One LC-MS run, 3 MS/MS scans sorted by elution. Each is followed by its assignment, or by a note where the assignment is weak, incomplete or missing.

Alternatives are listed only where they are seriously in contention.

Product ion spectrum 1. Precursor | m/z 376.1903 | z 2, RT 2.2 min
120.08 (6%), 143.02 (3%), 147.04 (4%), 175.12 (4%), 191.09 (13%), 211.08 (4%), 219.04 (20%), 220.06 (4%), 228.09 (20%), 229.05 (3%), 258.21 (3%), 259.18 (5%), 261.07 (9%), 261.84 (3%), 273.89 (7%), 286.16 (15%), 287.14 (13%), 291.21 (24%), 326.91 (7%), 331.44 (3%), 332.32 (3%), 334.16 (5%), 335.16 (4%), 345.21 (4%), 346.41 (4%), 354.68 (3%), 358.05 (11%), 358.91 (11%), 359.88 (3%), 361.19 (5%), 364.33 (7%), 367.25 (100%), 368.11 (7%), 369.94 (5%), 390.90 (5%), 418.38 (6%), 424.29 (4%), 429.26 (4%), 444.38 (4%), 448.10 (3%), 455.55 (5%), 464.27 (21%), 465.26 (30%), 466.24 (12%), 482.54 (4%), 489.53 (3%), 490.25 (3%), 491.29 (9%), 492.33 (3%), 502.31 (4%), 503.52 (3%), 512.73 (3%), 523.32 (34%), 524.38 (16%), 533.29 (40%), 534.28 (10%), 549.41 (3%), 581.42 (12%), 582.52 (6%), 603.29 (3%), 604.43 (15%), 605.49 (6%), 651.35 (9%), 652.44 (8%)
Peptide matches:
* FADGSVR	90%
Modified residues: none
Formula: C32H50N10O11
Share of listed intensity explained: 35%
Annotated peaks: y1 175.12 | a2 191.09 | b2 219.04 | b3 334.16 | y3 361.19 | precursor-H2O^2 367.25 | y5 533.29 | y5+i 534.28 | y6 604.43 | y6+i 605.49

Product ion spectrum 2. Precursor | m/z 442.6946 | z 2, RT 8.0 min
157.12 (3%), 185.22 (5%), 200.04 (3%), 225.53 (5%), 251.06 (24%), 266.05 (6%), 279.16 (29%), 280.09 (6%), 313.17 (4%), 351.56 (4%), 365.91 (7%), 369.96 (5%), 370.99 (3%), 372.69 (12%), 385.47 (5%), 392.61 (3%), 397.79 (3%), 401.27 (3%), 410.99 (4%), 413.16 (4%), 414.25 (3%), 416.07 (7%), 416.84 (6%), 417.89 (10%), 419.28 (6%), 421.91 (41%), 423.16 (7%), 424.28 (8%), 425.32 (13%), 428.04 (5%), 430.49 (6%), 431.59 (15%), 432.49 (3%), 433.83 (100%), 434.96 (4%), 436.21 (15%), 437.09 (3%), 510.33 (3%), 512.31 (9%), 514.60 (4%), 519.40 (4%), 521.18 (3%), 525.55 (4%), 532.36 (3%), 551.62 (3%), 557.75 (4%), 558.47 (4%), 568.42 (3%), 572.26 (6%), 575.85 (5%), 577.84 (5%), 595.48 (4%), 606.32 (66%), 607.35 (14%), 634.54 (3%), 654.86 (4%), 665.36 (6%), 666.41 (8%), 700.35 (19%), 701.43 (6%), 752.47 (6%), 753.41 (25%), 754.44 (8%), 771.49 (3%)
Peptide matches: unassigned

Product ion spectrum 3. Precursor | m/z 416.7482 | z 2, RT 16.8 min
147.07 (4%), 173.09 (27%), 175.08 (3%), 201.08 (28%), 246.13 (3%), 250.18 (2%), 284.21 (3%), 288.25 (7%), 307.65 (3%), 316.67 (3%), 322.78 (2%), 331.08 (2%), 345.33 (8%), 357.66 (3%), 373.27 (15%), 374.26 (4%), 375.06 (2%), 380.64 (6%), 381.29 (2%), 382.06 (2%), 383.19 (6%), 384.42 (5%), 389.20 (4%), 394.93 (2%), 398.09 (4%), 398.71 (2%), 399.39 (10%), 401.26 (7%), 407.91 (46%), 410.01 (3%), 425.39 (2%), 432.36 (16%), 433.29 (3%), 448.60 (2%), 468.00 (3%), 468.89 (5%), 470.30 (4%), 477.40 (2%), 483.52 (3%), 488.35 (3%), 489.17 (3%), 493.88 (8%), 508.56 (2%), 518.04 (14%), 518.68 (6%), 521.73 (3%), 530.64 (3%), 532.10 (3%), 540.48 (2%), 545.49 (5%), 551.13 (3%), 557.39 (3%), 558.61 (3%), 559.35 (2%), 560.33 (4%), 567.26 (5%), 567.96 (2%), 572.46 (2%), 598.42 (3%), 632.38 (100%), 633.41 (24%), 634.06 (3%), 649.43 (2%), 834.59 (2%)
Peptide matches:
* SISISVAR	98%
Modified residues: none
Formula: C35H65N11O12
Share of listed intensity explained: 63%
Annotated peaks: a2 173.09 | y1 175.08 | b2 201.08 | y2 246.13 | b3 288.25 | y3 345.33 | y7^2 or a4 373.27 | b4 401.26 | precursor-H2O^2 407.91 | y4 432.36 | y4+i 433.29 | b5-H2O 470.30 | b5 488.35 | y5 545.49 | y6 632.38 | y6+i 633.41

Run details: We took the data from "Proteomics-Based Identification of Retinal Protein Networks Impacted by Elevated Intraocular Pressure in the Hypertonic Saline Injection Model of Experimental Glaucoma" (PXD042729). In terms of species, the sample is from Rattus norvegicus. The study asks how elevated intraocular pressure changes the retina proteome in a rat model of glaucoma. Ocular hypertension was induced in male retired breeder Brown Norway rats by hypertonic saline injection into an episcleral vein, and retinae were collected three weeks later. These were compared with normotensive control retinae by label-free shotgun proteomics, with selected proteins verified by targeted PRM. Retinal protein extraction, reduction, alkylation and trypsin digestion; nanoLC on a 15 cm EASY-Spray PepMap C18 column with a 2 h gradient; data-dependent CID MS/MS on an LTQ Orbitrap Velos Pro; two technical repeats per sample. The sample: strain: Brown Norway; material: retina. Enzyme used for proteolysis: trypsin. The data come from LTQ Orbitrap Velos. Fragment tolerance: 0.5 m/z.